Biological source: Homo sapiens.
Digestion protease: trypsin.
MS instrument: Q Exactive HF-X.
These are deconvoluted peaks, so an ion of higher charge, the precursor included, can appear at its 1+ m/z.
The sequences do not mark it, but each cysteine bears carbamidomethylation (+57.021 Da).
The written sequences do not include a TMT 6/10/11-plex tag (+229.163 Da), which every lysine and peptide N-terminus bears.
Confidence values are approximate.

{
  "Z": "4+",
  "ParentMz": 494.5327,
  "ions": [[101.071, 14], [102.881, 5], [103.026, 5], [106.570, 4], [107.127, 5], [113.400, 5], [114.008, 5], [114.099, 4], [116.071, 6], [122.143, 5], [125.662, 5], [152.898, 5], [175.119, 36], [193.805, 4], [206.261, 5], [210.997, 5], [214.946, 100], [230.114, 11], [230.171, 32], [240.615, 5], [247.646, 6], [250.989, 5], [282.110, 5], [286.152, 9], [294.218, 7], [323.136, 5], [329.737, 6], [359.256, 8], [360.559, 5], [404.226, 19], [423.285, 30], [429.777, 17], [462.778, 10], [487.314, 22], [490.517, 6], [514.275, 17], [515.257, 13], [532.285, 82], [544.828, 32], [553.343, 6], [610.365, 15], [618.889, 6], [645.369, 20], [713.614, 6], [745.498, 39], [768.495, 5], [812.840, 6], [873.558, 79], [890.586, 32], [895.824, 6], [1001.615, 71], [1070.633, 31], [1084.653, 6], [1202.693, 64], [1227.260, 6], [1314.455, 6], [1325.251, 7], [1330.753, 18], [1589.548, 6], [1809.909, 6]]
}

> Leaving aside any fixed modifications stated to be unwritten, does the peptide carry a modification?
No, none.

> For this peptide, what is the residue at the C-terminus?
R (arginine).

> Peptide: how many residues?
13 residues in total.

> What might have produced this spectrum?
KASQQSNQIQTQR
P(correct): 99%

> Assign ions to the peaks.
101.07 imm Q | 175.12 y1 | 230.11 internal-QT | 230.17 whole tag | 286.15 y2-NH3 | 294.22 b1++ | 329.74 b2++ | 404.23 y3 | 514.28 y4-H2O | 515.26 y4-NH3 | 532.29 y4 | 544.83 b6++ | 645.37 y5 | 745.50 b3 | 873.56 b4 | 1001.62 b5 | 1070.63 b6-H2O | 1202.69 b7 | 1330.75 b8

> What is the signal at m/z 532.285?
m/z 532.285 is identified as y4, representing the last 4 residues (QTQR), charge 1+.